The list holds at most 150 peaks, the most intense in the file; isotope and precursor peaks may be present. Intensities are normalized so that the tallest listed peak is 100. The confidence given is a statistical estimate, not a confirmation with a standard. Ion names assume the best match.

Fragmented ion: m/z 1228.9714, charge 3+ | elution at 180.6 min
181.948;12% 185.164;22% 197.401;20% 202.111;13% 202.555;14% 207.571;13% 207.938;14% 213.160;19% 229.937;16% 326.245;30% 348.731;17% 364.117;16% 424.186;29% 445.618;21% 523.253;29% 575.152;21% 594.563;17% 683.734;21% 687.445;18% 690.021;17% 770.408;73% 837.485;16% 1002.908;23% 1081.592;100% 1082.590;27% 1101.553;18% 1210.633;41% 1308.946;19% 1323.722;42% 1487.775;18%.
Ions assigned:
ion	m/z
y6	770.41
y9	1081.59
y10	1210.63
y11	1323.72
b2	213.16
b3	326.25
b8	837.49
a2	185.16
M(ox)TD internal	364.12
PYY internal	424.19
PYYV internal	523.25
y9 13C	1082.59
Likeliest peptide: VILVNSNPATIM(ox)TDIELADATYIEPITPYYVTK
Confidence in the match: 0.60
Neutral mass: 3683.892 Da

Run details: Organism(s): Chlorobaculum tepidum TLS. The sample: material: whole cell lysate; time: 40 hours post incubation. The peptides result from digestion with trypsin. MS/MS fragmentation: HCD.